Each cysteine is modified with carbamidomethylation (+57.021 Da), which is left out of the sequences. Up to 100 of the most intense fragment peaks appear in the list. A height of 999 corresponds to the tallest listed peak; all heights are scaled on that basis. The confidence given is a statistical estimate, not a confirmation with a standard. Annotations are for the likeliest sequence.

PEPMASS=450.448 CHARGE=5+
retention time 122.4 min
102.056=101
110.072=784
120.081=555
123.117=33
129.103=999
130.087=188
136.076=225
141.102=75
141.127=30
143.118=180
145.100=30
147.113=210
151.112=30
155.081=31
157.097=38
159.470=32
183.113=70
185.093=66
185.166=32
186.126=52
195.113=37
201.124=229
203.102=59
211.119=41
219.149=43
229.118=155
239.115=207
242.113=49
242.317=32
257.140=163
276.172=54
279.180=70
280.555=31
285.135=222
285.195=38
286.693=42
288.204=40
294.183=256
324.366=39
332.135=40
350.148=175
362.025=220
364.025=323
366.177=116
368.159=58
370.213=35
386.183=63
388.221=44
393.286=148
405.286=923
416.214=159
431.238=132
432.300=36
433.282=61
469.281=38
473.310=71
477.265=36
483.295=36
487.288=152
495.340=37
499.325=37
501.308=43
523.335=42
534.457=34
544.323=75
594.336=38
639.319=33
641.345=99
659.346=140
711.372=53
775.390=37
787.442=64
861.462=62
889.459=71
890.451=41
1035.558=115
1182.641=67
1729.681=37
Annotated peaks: {"y1": 147.11, "y2": 294.18, "y3": 431.24, "y4": 544.32, "y5": 659.35, "y6": 787.44, "y8": 1035.56, "y9": 1182.64, "y12^2+": 775.39, "b5": 487.29, "y1-H2O": 129.10, "y1-NH3": 130.09, "y2-H2O": 276.17, "y5-H2O": 641.35, "b5-H2O": 469.28, "internal-DLH": 366.18, "internal-THF": 386.18, "imm(E)": 102.06, "imm(H)": 110.07, "imm(F)": 120.08}
Interpretation: VKTTGIVETHFTFKDLHFK
Confidence: very high, 98%
Runners-up: none found
Modifications: none; Elemental formula: C106H162N26O28; Calculated monoisotopic mass: 2247.2052 Da; Intensity explained: 44%; Bond coverage: 10 of 18; Precursor neutral mass: 2247.204 Da

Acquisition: Derived from Homo sapiens. The sample: material: peripheral blood mononuclear cells; treatment: inflammatory stimulation; extract: cytoplasmic protein fraction; method: Q Exactive, shotgun LC-MS/MS. The digestion used trypsin. Method used for fragmentation: HCD.